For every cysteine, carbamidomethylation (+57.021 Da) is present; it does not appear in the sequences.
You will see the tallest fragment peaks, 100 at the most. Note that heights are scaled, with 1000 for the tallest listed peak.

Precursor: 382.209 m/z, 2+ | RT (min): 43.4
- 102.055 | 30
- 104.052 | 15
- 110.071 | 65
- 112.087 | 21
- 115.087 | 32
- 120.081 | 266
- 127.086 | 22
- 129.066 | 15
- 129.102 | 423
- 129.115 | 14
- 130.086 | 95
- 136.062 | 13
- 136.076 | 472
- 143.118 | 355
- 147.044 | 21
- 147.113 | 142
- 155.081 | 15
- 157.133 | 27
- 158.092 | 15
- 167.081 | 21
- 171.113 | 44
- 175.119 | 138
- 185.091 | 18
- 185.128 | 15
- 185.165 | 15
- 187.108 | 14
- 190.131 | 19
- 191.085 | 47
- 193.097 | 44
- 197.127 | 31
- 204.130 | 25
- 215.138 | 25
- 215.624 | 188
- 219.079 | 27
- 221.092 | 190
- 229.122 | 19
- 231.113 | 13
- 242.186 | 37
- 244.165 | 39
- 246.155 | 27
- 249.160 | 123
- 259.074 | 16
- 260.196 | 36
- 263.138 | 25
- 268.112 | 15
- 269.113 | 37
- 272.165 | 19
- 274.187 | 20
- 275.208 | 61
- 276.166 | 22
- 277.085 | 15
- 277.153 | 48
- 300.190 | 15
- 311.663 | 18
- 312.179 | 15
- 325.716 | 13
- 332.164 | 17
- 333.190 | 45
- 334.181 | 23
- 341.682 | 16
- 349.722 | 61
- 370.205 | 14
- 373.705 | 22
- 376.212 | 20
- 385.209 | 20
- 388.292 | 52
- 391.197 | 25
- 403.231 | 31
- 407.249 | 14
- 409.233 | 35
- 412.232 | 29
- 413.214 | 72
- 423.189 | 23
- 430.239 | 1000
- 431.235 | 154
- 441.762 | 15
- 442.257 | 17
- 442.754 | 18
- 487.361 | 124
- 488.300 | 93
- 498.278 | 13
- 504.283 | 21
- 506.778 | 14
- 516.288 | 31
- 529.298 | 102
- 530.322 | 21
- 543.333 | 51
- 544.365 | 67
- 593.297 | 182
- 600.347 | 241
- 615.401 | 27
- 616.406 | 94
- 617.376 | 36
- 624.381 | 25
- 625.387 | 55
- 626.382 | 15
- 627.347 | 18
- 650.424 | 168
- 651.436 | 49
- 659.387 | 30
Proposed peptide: YGIPSAR
Confidence: 0.99
Mods: none; Share of listed intensity explained: 48%; Cleavages seen: 6 of 6; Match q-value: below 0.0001; Stretches of unproven order: none
Ion assignments: imm(R-NH3) at 112.09; imm(R) at 129.12; imm(Y) at 136.08; internal-GI-CO at 143.12; y1-NH3 at 158.09; internal-PS-H2O at 167.08; internal-GI at 171.11; y1 at 175.12; internal-PS at 185.09; a2 at 193.10; y4++ at 215.62; b2 at 221.09; y2 at 246.16; y5++ at 272.17; y3 at 333.19; b3 at 334.18; a4 at 403.23; y4-H2O at 412.23; b4-H2O at 413.21; y4 at 430.24; b4 at 431.24; y5 at 543.33; y6 at 600.35

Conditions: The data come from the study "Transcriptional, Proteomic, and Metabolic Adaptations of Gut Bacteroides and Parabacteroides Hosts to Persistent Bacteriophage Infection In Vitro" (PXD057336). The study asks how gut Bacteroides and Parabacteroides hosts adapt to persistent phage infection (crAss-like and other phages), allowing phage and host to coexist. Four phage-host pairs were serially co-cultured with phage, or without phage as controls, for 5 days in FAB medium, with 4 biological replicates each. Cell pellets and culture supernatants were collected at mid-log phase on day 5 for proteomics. The digesting enzyme was trypsin. Instrument: Orbitrap Exploris 480, HCD.